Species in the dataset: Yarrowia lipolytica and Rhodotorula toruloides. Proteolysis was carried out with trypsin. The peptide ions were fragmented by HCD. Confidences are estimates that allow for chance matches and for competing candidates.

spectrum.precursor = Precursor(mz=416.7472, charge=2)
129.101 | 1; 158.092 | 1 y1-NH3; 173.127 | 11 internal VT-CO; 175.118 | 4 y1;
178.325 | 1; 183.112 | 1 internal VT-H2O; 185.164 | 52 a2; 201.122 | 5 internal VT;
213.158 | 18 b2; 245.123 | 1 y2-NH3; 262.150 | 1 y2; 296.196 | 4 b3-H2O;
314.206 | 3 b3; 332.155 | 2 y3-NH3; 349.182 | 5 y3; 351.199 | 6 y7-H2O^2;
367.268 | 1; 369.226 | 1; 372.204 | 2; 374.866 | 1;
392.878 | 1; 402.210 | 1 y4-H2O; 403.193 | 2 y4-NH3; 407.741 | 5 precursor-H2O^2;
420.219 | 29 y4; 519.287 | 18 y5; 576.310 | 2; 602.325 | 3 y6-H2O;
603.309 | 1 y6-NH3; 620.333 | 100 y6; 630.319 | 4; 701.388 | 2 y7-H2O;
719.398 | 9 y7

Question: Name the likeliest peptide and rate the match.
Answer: LVTVASSR
How sure: 99%

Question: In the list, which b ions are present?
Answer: b2 and b3.

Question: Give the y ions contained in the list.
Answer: y1, y2, y3, y4, y5, y6 and y7.

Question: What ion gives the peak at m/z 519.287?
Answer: m/z 519.287 = y5; the last 5 residues (VASSR), charge 1+.